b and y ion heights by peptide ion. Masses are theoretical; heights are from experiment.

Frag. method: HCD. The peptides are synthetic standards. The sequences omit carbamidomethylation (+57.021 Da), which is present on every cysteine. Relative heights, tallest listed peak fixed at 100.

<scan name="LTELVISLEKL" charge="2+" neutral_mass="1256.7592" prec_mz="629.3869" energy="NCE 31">
<masses>215.139 260.197 344.182 389.239 457.266 502.324 556.334 589.356 702.440 801.508 914.592 1043.635 1144.682</masses>
<heights>68 47 71 21 32 17 15 86 100 70 62 81 39</heights>
<label>"b_2" "y_2" "b_3" "y_3" "b_4" "y_4" "b_5" "y_5" "y_6" "y_7" "y_8" "y_9" "y_10"</label>
</scan>

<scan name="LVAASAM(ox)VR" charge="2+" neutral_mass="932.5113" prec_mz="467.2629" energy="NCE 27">
<masses>175.119 213.160 284.197 355.234 410.721 492.260 579.292 650.329 721.366 820.435</masses>
<heights>3 32 10 1 2 6 19 23 100 6</heights>
<label>"y_1" "b_2" "b_3" "b_4" "y_8^2" "y_4" "y_5" "y_6" "y_7" "y_8"</label>
</scan>

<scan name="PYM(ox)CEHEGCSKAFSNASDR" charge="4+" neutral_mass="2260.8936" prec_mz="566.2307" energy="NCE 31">
<masses>175.119 261.123 290.146 377.178 398.683 408.159 417.649 448.215 482.170 489.521 522.564 538.544 562.258 565.578 605.569 618.921 621.780 634.212 649.290 650.291 667.933 696.601 698.260 714.812 722.288 733.779 783.342 796.358 867.396 927.878</masses>
<heights>55 29 7 38 8 8 29 48 13 12 13 6 72 7 7 15 10 10 100 80 58 8 14 40 81 8 24 64 47 15</heights>
<label>"y_1" "b_2" "y_2" "y_3" "y_7^2" "b_3" "b_6^2" "y_4" "b_7^2" "b_12^3" "y_14^3" "b_13^3" "y_5" "y_15^3" "b_15^3" "y_16^3" "y_11^2" "b_10^2" "y_6" "y_12^2" "y_17^3" "b_18^3" "b_11^2" "y_13^2" "y_18^3" "b_12^2" "y_14^2" "y_7" "y_8" "y_16^2"</label>
</scan>

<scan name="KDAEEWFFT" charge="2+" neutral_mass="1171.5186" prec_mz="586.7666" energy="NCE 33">
<masses>120.066 244.129 267.134 315.166 380.169 414.202 444.209 527.237 573.251 759.331 906.399 1053.468</masses>
<heights>65 6 63 7 5 1 12 2 30 70 100 13</heights>
<label>"y_1" "b_2" "y_2" "b_3" "b_6^2" "y_3" "b_4" "b_8^2" "b_5" "b_6" "b_7" "b_8"</label>
</scan>

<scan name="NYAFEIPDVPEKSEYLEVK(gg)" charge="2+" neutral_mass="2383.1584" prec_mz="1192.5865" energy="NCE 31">
<masses>261.156 278.114 349.151 360.224 489.267 496.219 602.351 625.262 738.346 765.414 823.917 880.459 981.489 1049.494 1135.565 1275.589 1335.679 1434.747 1646.827</masses>
<heights>65 70 85 56 7 30 11 75 36 9 16 5 11 13 8 9 49 15 100</heights>
<label>"y_1" "b_2" "b_3" "y_2" "y_3" "b_4" "y_4" "b_5" "b_6" "y_5" "y_13^2" "y_14^2" "y_7" "b_9" "y_18^2" "b_11" "y_10" "y_11" "y_13"</label>
</scan>

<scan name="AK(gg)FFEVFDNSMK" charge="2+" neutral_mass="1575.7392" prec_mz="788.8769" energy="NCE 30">
<masses>147.113 278.153 314.182 365.185 461.251 479.228 594.255 608.319 737.362 741.324 753.358 836.430 840.392 969.435 983.499 1098.526 1116.503 1263.571</masses>
<heights>6 5 27 4 27 15 14 5 5 32 13 6 27 37 3 3 57 100</heights>
<label>"y_1" "y_2" "b_2" "y_3" "b_3" "y_4" "y_5" "b_4" "b_5" "y_6" "y_11^2" "b_6" "y_7" "y_8" "b_7" "b_8" "y_9" "y_10"</label>
</scan>

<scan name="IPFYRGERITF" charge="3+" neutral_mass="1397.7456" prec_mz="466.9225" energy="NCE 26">
<masses>166.086 211.144 521.276 594.812 643.338</masses>
<heights>3 1 5 24 100</heights>
<label>"y_1" "b_2" "b_4" "y_9^2" "y_10^2"</label>
</scan>

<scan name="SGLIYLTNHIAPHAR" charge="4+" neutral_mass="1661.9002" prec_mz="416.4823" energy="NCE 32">
<masses>145.061 175.119 240.638 246.156 258.145 383.215 401.228 458.249 480.268 500.267 508.773 534.292 551.305 556.809 565.315 646.847 664.389 703.389 801.448 915.491 1016.538</masses>
<heights>14 21 11 11 25 11 32 14 71 18 39 4 100 14 57 43 57 4 14 7 7</heights>
<label>"b_2" "y_1" "y_4^2" "y_2" "b_3" "y_3" "y_7^2" "y_8^2" "y_4" "b_9^2" "y_9^2" "b_5" "y_5" "b_10^2" "y_10^2" "y_11^2" "y_6" "y_12^2" "y_7" "y_8" "y_9"</label>
</scan>

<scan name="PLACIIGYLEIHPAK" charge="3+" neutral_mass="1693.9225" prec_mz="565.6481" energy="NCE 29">
<masses>147.113 211.144 218.150 226.634 282.181 283.176 315.203 347.698 404.240 442.212 452.262 485.771 514.282 555.296 565.346 570.824 627.366 668.380 690.871 694.388 707.382 725.401 742.900 774.916 799.442 807.472 888.465 970.536 1001.549 1027.557 1130.591 1140.641 1243.676 1253.725</masses>
<heights>9 28 5 2 18 6 74 5 33 44 34 13 19 93 52 9 6 21 10 100 9 66 25 2 10 76 39 24 6 100 9 16 5 5</heights>
<label>"y_1" "b_2" "y_2" "y_4^2" "b_3" "y_5^2" "y_3" "y_6^2" "y_7^2" "b_4" "y_4" "y_8^2" "y_9^2" "b_5" "y_5" "y_10^2" "y_11^2" "b_6" "b_12^2" "y_6" "y_12^2" "b_7" "y_13^2" "b_14^2" "y_14^2" "y_7" "b_8" "y_8" "b_9" "y_9" "b_10" "y_10" "b_11" "y_11"</label>
</scan>